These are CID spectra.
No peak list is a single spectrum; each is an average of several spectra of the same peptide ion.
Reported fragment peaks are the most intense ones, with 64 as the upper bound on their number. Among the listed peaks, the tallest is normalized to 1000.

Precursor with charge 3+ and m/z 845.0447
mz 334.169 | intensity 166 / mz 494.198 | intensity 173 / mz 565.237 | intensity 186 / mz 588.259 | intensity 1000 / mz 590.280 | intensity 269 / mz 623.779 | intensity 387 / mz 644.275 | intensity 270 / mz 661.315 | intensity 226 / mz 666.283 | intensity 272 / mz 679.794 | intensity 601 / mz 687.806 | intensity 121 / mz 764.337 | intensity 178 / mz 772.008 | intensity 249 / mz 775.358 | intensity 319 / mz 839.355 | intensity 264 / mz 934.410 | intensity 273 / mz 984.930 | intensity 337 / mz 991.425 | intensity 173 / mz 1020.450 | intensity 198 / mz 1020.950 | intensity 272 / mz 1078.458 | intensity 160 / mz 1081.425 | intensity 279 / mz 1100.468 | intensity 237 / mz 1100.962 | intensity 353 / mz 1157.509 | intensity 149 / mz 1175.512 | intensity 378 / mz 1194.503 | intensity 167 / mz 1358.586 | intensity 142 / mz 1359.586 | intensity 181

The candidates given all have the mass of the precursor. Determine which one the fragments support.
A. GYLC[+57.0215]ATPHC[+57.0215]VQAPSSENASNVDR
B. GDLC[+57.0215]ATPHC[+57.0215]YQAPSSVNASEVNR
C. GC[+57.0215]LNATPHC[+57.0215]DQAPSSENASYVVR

GYLC[+57.0215]ATPHC[+57.0215]VQAPSSENASNVDR (A). Looking at matched b and y ions, we get 20 for A, 1 for B and 0 for C.

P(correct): 0.99
Annotation:
b3: 334.169
b4: 494.198
b5: 565.237
y11++: 588.259
y5: 590.280
y12++: 623.779
b11++: 644.275
y6: 661.315
b6: 666.283
b12++: 679.794
y13++: 687.806
y7: 775.358
p-NH3+++: 839.355
y17++: 934.410
y18++: 984.930
y9: 991.425
y19++: 1020.450
y19++ isotope: 1020.950
y10: 1078.458
y20++: 1100.468
y20++ isotope: 1100.962
y11-H2O: 1157.509
y11: 1175.512
b12: 1358.586
b12 isotope: 1359.586